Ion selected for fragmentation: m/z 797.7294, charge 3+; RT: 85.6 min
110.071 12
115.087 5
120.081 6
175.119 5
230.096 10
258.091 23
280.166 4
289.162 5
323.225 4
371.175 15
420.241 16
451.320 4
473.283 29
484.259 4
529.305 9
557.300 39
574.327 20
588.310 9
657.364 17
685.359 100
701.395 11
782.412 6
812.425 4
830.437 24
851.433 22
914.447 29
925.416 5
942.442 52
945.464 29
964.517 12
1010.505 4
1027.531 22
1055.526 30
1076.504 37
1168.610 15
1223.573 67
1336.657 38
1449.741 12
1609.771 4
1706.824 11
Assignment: [+304.2071]-DHQPC[+57.0215]IIFMDEIDAIGGR
Estimated confidence: high, 99%
Other candidates: none
Precursor mass error: -0.8 ppm; Backbone bonds with an ion: 15 of 17; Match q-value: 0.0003; Protein: 26S proteasome regulatory subunit 10B (Psmc6, A6KDZ6); Residues: 238-255; Species: Rattus norvegicus; Order not shown by the fragments: A14-I15
Peak assignments: 175.119 (y1), 289.162 (y3), 473.283 (y5), 588.310 (y6), 701.395 (y7), 830.437 (y8), 945.464 (y9), 1076.504 (y10), 1223.573 (y11), 1336.657 (y12), 1449.741 (y13), 1609.771 (y14), 1706.824 (y15), 420.241 (b1), 557.300 (b2), 685.359 (b3), 782.412 (b4), 942.442 (b5), 1055.526 (b6), 1168.610 (b7), 812.425 (y8-H2O), 925.416 (b5-NH3), 529.305 (a2), 657.364 (a3), 914.447 (a5), 1027.531 (a6), 230.096 (internal-PC[+57.0215]-CO), 258.091 (internal-PC[+57.0215]), 371.175 (internal-PC[+57.0215]I), 484.259 (internal-PC[+57.0215]II), 110.071 (immonium H), 120.081 (immonium F)

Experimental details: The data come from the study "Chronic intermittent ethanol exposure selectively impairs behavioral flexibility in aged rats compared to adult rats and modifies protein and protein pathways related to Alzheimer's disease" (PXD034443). organism=Rattus norvegicus. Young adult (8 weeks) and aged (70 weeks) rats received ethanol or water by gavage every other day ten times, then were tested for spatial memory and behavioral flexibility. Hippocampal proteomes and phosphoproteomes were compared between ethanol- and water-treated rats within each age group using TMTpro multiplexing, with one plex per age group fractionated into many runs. The sample: material: hippocampus; time: young adult (8 weeks old at start); tmt mix: ethanol gavage and water gavage rats; fraction: 18. Digested with trypsin. Instrument: Q Exactive HF.